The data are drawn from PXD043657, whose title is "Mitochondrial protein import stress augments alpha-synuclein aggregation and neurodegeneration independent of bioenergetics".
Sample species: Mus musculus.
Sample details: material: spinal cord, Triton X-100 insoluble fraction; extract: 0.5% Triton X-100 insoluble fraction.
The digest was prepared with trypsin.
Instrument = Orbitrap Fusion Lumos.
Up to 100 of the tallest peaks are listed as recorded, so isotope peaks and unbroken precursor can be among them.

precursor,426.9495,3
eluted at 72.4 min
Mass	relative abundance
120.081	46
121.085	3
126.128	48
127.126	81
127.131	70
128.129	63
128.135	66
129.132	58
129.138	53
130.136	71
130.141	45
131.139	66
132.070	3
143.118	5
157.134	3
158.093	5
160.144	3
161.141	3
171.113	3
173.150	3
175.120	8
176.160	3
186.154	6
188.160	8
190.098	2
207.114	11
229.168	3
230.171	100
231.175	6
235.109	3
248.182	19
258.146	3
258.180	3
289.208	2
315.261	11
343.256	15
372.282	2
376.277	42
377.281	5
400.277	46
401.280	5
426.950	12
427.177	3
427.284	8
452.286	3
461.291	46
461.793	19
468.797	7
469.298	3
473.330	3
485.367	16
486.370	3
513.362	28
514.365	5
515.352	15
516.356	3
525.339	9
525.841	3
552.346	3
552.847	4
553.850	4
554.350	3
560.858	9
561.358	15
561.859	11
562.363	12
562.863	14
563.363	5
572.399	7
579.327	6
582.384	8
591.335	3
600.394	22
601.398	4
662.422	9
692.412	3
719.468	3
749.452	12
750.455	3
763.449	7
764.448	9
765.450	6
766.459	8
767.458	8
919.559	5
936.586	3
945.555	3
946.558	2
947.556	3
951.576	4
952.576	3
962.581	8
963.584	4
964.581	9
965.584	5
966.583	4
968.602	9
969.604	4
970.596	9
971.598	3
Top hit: (tmt)-LGLSFRK(tmt)
Conf.: 0.95
PTMs: a TMT 6/10/11-plex tag on the N-terminus and a TMT 6/10/11-plex tag on K7 | Molecular formula: C54[13C]8H105N13[15N]2O13 | Monoisotopic mass: 1277.8225 Da | Precursor mass error: +3.2 ppm | Backbone bonds with an ion: 5 of 6 | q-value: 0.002 | Observed mass: 1277.827 Da | Stretches of unproven order: F5-R6
Peak identities: y1 +K(tmt) at 376.277, y6 at 936.586, y6++ at 468.797, b1 +(tmt)-L at 343.256, b2 +G at 400.277, b3 +L at 513.362, b4 +S at 600.394, b6++ +FR at 452.286, y2-H2O at 514.365, y2-NH3 at 515.352, y2-NH3++ at 258.180, y3-NH3 at 662.422, y4-NH3 at 749.452, y6-NH3 at 919.559, b4-H2O at 582.384, a1 at 315.261, a2 at 372.282, a3 at 485.367, a4 at 572.399, p+++ at 426.950, internal GL-CO at 143.118, internal GL at 171.113, internal SF-CO at 207.114, internal SF at 235.109, internal GLS at 258.146, imm F at 120.081, tag ion at 230.171, reporter at 126.128, reporter at 127.126, reporter at 127.131, reporter at 128.129, reporter at 128.135, reporter at 129.132, reporter at 129.138, reporter at 130.136, reporter at 130.141, reporter at 131.139, imm F iso1 at 121.085, tag ion iso1 at 231.175, y1 iso1 at 377.281, b2 iso1 at 401.280, p+++ iso1 at 427.284, y6++ iso1 at 469.298, a3 iso1 at 486.370, y2-NH3 iso1 at 516.356, b4 iso1 at 601.398, y4-NH3 iso1 at 750.455